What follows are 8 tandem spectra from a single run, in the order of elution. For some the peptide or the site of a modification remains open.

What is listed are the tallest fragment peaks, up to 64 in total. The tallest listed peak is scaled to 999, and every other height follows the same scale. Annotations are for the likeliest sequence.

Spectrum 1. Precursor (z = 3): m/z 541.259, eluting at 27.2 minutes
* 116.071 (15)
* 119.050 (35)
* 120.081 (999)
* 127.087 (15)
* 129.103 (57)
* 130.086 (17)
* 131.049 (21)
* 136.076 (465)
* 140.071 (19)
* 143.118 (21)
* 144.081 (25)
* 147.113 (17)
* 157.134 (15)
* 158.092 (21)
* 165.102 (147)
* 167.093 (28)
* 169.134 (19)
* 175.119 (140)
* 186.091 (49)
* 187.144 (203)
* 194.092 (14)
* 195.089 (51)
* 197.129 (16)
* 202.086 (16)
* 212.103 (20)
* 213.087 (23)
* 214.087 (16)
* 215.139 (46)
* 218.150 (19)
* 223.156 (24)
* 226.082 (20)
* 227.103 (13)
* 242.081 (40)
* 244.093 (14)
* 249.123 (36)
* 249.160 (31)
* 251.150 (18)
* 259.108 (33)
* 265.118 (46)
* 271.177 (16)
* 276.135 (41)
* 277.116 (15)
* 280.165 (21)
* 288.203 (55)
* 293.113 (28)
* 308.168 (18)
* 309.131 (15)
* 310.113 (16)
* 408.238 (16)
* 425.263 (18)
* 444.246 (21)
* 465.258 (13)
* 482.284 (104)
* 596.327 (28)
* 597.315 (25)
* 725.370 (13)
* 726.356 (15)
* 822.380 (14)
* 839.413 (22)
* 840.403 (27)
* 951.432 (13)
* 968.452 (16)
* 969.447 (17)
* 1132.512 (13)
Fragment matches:
- 175.119: y(1) +R
- 288.203: y(2) +I
- 425.263: y(3) +H
- 482.284: y(4) +G
- 597.315: y(5) +N[+0.9840]
- 726.356: y(6) +E
- 840.403: y(7) +N
- 969.447: y(8) +E
- 1132.512: y(9) +Y
- 276.135: b(2) +FQ
- 158.092: y(1)-NH3
- 271.177: y(2)-NH3
- 408.238: y(3)-NH3
- 465.258: y(4)-NH3
- 822.380: y(7)-H2O
- 951.432: y(8)-H2O
- 259.108: b(2)-NH3
- 167.093: int. GH-CO
- 187.144: int. TL-CO
- 195.089: int. GH
- 197.129: int. TL-H2O
- 215.139: int. TL
- 223.156: int. HI-CO
- 226.082: int. EN-H2O
- 244.093: int. EN
- 251.150: int. HI
- 265.118: int. YE-CO
- 293.113: int. YE
- 310.113: int. N[+0.9840]GH
- 120.081: immonium F
- 136.076: immonium Y
Peptide: FQTLYENEN[+0.9840]GHIR (about even, 50%) / FQTLYEN[+0.9840]ENGHIR (less likely, 35%)
These differ only in where the modification sits.

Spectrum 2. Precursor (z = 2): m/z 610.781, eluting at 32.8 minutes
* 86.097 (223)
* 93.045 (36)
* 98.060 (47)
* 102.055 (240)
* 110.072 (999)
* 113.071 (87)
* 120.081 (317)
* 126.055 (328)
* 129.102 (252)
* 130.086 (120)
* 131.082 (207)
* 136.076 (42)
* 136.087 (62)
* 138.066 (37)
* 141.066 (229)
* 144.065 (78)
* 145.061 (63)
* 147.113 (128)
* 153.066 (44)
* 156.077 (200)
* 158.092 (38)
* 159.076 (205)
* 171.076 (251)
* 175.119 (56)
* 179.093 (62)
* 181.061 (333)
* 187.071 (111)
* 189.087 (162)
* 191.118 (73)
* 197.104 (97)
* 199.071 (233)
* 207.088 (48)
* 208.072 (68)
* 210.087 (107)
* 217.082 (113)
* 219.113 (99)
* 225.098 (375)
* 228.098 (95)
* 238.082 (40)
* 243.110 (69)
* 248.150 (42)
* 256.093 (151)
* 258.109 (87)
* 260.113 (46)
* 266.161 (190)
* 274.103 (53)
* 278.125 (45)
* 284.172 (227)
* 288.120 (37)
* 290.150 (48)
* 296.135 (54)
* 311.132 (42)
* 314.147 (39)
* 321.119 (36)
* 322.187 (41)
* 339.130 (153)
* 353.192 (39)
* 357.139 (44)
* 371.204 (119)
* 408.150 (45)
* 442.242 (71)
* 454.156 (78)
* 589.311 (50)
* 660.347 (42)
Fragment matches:
- 147.113: y(1) +K
- 284.172: y(2) +H
- 371.204: y(3) +S
- 442.242: y(4) +A
- 589.311: y(5) +F
- 660.347: y(6) +A
- 217.082: b(2) +ES
- 274.103: b(3) +G
- 129.102: y(1)-H2O
- 130.086: y(1)-NH3
- 266.161: y(2)-H2O
- 353.192: y(3)-H2O
- 199.071: b(2)-H2O
- 256.093: b(3)-H2O
- 357.139: b(4)-H2O
- 102.055: a(1)
- 189.087: a(2)
- 258.109: int. DAA
- 278.125: int. ASH-H2O
- 288.120: int. TDA
- 290.150: int. AAF
- 296.135: int. ASH
- 110.072: immonium H
- 120.081: immonium F
Peptide: ESGTDAAFASHK (almost certain, 99%)

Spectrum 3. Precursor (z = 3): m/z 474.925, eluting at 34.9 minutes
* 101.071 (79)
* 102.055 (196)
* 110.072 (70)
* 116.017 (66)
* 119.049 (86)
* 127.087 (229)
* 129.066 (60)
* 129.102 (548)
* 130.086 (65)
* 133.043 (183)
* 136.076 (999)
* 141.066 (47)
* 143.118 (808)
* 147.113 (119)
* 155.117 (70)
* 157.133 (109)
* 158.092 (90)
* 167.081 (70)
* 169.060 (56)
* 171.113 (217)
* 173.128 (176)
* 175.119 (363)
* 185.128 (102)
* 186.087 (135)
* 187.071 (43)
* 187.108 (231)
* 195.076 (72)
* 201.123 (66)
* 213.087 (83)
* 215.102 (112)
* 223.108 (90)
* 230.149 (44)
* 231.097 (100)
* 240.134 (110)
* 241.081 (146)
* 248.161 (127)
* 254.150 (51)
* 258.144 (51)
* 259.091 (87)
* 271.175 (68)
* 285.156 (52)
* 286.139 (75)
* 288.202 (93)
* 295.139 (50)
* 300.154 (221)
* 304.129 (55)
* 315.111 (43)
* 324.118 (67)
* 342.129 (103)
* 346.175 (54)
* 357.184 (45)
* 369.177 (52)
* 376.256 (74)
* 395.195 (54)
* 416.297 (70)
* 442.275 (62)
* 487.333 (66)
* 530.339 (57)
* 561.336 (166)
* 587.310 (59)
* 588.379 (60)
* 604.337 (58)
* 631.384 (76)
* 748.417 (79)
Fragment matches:
- 147.113: y(1) +K
- 248.161: y(2) +T
- 604.337: y(5) +GQK[+43.0058]
- 185.128: b(2) +LA
- 300.154: b(3) +D
- 129.102: y(1)-H2O
- 130.086: y(1)-NH3
- 230.149: y(2)-H2O
- 587.310: y(5)-NH3
- 157.133: a(2)
- 240.134: int. VAS-H2O
- 258.144: int. VAS
- 285.156: int. VGQ
- 286.139: int. ADV
- 357.184: int. GQK[+43.0058]
- 101.071: immonium Q
- 136.076: immonium Y
Peptide: LADVASYVGQK[+43.0058]TK (less likely, 30%)

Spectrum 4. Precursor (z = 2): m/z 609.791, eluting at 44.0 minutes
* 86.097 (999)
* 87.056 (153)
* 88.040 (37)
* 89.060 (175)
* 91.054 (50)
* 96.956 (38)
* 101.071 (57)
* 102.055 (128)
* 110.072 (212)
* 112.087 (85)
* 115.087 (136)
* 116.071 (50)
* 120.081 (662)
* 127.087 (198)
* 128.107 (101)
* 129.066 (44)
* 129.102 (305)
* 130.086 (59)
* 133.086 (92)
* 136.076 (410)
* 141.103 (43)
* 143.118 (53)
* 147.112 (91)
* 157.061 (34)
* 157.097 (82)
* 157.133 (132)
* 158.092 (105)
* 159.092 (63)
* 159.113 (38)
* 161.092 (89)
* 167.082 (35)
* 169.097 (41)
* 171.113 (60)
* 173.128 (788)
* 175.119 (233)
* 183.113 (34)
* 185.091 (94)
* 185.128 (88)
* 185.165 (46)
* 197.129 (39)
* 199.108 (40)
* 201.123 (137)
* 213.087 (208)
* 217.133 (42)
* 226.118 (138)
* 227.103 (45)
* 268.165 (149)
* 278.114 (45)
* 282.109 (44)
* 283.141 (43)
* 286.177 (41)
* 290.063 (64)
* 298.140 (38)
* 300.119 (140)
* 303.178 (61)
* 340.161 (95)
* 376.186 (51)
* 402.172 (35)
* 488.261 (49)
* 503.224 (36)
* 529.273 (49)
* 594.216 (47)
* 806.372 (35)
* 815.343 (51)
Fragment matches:
- 175.119: y(1) +R
- 303.178: y(3) +AG
- 529.273: y(5) +PE
- 806.372: y(7) +YN
- 185.091: b(2) +SP
- 300.119: b(3) +D
- 158.092: y(1)-NH3
- 167.082: b(2)-H2O
- 282.109: b(3)-H2O
- 157.097: a(2)
- 298.140: int. PEA
- 86.097: immonium L/I
- 87.056: immonium N
- 88.040: immonium D
- 102.055: immonium E
- 112.087: immonium R-NH3
- 136.076: immonium Y
Peptide: SPDIYNPEAGR (about even, 55%)

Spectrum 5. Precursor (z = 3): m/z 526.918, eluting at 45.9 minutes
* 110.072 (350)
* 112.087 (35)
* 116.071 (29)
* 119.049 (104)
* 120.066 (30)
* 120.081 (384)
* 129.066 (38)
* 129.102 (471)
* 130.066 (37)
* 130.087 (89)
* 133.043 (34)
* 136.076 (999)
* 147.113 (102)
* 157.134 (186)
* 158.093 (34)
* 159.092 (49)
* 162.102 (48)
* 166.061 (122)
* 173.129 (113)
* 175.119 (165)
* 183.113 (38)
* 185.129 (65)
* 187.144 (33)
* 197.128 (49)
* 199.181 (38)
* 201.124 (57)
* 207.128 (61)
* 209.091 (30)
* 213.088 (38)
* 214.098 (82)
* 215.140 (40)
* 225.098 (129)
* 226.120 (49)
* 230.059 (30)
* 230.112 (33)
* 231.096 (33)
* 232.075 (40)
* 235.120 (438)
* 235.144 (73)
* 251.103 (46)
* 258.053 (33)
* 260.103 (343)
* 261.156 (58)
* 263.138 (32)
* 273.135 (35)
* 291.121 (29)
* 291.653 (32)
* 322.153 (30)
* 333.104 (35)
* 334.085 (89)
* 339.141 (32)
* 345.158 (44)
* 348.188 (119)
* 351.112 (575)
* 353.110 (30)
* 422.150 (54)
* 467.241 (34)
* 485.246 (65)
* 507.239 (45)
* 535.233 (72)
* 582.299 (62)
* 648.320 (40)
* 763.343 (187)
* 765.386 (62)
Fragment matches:
- 147.113: y(1) +K
- 261.156: y(2) +N
- 348.188: y(3) +S
- 485.246: y(4) +H
- 582.299: y(5) +P
- 291.653: y(5)²⁺
- 351.112: b(2) +[+43.0058]-FC[+57.0215]
- 422.150: b(3) +A
- 535.233: b(4) +L
- 648.320: b(5) +I
- 763.343: b(6) +D
- 129.102: y(1)-H2O
- 130.087: y(1)-NH3
- 467.241: y(4)-H2O
- 333.104: b(2)-H2O
- 507.239: a(4)
- 157.134: int. AL-CO
- 185.129: int. AL
- 225.098: int. HS
- 232.075: int. C[+57.0215]A
- 235.120: int. PH
- 322.153: int. PHS
- 339.141: int. HSN
- 345.158: int. C[+57.0215]AL
- 110.072: immonium H
- 120.081: immonium F
- 133.043: immonium C(cam)
- 136.076: immonium Y
Peptide: [+43.0058]-FC[+57.0215]ALIDYAPHSNK (highly likely, 85%)

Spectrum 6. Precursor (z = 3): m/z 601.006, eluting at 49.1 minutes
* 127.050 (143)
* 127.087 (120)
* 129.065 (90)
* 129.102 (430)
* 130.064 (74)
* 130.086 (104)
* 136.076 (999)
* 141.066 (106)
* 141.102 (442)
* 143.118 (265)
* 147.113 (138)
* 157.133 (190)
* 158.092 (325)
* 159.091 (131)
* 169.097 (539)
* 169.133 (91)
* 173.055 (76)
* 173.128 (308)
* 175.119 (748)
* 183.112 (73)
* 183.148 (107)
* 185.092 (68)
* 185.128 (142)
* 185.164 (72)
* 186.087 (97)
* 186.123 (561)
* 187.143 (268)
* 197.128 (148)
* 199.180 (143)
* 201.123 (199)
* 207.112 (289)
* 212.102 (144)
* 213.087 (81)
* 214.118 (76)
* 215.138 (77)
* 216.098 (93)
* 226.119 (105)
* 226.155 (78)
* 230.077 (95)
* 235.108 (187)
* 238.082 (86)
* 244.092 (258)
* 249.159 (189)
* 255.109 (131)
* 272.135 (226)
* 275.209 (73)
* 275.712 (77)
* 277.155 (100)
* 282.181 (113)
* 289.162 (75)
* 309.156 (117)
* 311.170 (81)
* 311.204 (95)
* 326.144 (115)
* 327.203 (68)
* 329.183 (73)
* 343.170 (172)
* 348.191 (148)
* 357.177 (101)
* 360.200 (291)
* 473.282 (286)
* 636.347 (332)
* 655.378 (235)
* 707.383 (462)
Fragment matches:
- 175.119: y(1) +R
- 289.162: y(2) +N
- 360.200: y(3) +A
- 473.282: y(4) +L
- 636.347: y(5) +Y
- 707.383: y(6) +A
- 173.055: b(2) +GD
- 244.092: b(3) +A
- 357.177: b(4) +I
- 655.378: b(6) +K[+57.0215]L
- 158.092: y(1)-NH3
- 272.135: y(2)-NH3
- 343.170: y(3)-NH3
- 216.098: a(3)
- 329.183: a(4)
- 226.119: int. PAG
- 282.181: int. LPA
- 348.191: int. IAY
- 136.076: immonium Y
Peptide: GDAIK[+57.0215]LPAGTIAYLANR (more likely than not, 70%)

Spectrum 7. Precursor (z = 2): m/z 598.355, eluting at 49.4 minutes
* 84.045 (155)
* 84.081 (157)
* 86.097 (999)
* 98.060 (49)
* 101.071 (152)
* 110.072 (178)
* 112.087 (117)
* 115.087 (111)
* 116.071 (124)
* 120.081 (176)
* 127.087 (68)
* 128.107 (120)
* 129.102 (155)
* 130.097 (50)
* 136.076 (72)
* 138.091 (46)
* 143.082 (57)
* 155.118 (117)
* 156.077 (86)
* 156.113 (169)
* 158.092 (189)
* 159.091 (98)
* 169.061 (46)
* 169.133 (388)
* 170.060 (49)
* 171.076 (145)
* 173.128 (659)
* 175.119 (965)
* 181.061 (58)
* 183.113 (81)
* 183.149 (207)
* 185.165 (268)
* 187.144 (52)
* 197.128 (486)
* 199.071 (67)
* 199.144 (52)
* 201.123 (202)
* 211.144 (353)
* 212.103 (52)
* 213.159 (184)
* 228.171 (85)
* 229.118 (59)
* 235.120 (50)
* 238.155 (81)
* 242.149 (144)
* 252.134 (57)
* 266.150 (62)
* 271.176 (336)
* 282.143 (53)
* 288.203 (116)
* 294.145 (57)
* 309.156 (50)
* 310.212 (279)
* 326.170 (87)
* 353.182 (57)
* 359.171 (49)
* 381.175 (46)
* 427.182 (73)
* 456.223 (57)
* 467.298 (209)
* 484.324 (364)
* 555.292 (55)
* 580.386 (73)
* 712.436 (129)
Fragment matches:
- 175.119: y(1) +R
- 288.203: y(2) +L
- 484.324: y(4) +PV
- 712.436: y(6) +DL
- 201.123: b(2) +TV
- 158.092: y(1)-NH3
- 271.176: y(2)-NH3
- 467.298: y(4)-NH3
- 580.386: y(5)-NH3
- 183.113: b(2)-H2O
- 266.150: b(3)-H2O
- 353.182: b(4)-H2O
- 173.128: a(2)
- 143.082: int. T[-18.0106]S-CO
- 169.133: int. PV-CO
- 171.076: int. T[-18.0106]S
- 183.149: int. LP-CO
- 185.165: int. VL-CO
- 197.128: int. PV
- 211.144: int. LP
- 213.159: int. VL
- 229.118: int. LD
- 310.212: int. LPV
- 326.170: int. DLP
- 86.097: immonium L/I
- 112.087: immonium R-NH3
Peptide: TVT[-18.0106]SLDLPVLR (more likely than not, 80%) / T[-18.0106]VTSLDLPVLR (less likely, 5%)
These differ only in where the modification sits.

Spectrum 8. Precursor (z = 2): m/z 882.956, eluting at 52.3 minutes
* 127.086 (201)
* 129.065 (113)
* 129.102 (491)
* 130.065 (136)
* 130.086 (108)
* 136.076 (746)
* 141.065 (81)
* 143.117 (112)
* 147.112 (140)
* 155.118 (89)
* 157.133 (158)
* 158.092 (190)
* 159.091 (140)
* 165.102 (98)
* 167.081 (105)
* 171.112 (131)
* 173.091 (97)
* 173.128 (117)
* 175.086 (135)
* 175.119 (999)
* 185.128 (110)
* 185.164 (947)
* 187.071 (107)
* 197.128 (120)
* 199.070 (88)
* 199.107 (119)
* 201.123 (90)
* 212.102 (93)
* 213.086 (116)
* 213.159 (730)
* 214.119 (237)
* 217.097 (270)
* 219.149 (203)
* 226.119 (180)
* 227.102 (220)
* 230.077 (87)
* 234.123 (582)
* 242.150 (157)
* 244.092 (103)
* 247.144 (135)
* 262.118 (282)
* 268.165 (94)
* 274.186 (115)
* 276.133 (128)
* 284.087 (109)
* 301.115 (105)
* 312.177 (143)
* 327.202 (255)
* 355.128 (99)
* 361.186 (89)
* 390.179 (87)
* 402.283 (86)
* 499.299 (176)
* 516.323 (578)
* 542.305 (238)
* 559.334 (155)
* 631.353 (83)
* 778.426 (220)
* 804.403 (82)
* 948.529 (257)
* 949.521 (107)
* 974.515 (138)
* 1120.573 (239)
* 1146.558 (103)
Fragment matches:
- 175.119: y(1) +R
- 274.186: y(2) +V
- 402.283: y(3) +K
- 516.323: y(4) +N
- 631.353: y(5) +D
- 778.426: y(6) +F
- 213.159: b(2) +IV
- 327.202: b(3) +N
- 158.092: y(1)-NH3
- 499.299: y(4)-NH3
- 185.164: a(2)
Peptide: IVNC[+57.0215]QGNTVFDNKVR as its M+1 isotope (highly likely, 90%)

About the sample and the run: The proteins were cleaved with trypsin. The spectra were recorded with HCD fragmentation.